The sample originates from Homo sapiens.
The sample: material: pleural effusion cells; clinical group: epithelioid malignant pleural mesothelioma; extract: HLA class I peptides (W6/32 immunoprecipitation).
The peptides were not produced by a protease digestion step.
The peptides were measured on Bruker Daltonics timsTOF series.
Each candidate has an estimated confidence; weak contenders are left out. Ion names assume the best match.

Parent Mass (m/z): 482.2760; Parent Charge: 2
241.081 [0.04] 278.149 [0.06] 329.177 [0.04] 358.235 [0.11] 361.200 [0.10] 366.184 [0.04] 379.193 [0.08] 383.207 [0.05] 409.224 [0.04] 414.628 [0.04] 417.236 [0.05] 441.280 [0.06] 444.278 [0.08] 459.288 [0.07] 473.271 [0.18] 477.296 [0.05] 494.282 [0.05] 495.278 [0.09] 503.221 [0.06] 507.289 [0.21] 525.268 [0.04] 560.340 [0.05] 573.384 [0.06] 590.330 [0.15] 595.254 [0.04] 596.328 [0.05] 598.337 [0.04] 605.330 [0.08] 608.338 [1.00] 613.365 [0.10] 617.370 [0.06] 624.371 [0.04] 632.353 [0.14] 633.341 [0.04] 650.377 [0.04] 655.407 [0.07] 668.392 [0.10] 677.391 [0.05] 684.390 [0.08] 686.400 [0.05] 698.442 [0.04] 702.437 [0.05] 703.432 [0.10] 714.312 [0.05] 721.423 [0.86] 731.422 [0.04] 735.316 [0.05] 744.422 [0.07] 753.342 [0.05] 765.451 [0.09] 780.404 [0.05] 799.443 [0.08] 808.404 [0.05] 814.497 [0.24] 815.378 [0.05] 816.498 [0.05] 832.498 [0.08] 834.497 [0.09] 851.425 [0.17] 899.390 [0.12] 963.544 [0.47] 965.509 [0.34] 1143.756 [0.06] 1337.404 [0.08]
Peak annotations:
278.149,y2
379.193,y3
507.289,y4
608.338,y5
721.423,y6
834.497,y7
686.400,b6
814.497,b7
590.330,y5-H2O
816.498,y7-H2O
668.392,b6-H2O
473.271,precursor-H2O++
963.544,precursor
358.235,KTK internal
444.278,ITKT internal
459.288,TKTK internal
Shortlist:
- ELITKTKM - near certain, 99%
PTMs: none
Mass error: -10.0 ppm
Matched intensity: 53%
Cleavages seen: 7 of 7
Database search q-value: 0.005
From protein: DENN domain-containing protein 4C (DENND4C, Q5VZ89)
Protein positions: 942-949
Taxon: Homo sapiens
Measured neutral mass: 962.537 Da